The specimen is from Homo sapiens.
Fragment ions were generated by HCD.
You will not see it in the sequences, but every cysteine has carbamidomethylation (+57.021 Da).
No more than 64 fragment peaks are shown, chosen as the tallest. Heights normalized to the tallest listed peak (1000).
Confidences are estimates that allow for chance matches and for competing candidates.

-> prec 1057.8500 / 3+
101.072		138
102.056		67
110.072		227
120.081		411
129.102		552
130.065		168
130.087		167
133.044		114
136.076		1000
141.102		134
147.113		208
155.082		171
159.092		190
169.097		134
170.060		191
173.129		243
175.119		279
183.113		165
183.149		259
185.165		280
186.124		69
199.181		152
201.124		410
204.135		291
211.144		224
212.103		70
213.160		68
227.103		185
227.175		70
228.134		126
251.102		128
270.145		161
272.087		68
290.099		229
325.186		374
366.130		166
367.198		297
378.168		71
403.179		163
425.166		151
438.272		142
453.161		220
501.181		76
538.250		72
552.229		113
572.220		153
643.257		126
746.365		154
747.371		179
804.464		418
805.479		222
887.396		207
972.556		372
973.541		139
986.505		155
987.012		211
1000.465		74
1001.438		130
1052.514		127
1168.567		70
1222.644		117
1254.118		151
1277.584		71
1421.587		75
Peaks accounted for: y1 147.113, y2 204.135, y3 367.198, y7 804.464, y9 972.556, y17++ 986.505, b2 201.124, b4 403.179, y1-H2O 129.102, y1-NH3 130.087, y2-H2O 186.124, b2-H2O 183.113, b3-H2O 270.145, a2 173.129, int SSD-H2O 272.087, int SSD 290.099, int PLN 325.186, int SDY 366.130, int DYV 378.168, int PLNL 438.272, int SSDY 453.161, immonium E 102.056, immonium F 120.081, immonium Y 136.076, y17++ isotope 987.012
Possible identities:
  ISSDYVFDGTNPPYREEDIPAPLNLYGK isolated at M+1 [75%]
  ISSDYVFDGTN(+0.98)PPYREEDIPAPLNLYGK [15%]
The 1 Da shift has two readings: isotope or deamidation.